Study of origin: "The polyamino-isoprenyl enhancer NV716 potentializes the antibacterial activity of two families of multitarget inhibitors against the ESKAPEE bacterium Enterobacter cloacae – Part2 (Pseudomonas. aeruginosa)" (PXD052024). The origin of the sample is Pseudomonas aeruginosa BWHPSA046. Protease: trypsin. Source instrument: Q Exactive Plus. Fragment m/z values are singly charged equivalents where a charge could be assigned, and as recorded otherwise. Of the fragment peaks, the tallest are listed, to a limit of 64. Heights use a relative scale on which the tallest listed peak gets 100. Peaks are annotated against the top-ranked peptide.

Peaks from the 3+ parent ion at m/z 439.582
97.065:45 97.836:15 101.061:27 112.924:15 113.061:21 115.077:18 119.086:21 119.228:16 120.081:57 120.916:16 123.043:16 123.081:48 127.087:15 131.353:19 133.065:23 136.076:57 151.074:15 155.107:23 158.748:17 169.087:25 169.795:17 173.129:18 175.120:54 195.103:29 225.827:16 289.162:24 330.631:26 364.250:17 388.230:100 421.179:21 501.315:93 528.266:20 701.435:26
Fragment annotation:
y1 +R	175.120
y2 +N	289.162
y3 +V	388.230
y4 +L	501.315
y6 +SL	701.435
a2	127.087
immonium Y	136.076
First choice: GPANYLSLLVNR - 90%
Modified residues: none
Calculated monoisotopic mass: 1315.7248 Da
Intensity explained: 38%
Bond coverage: 5 of 11
Order not shown by the fragments: G1-L6, S7-L8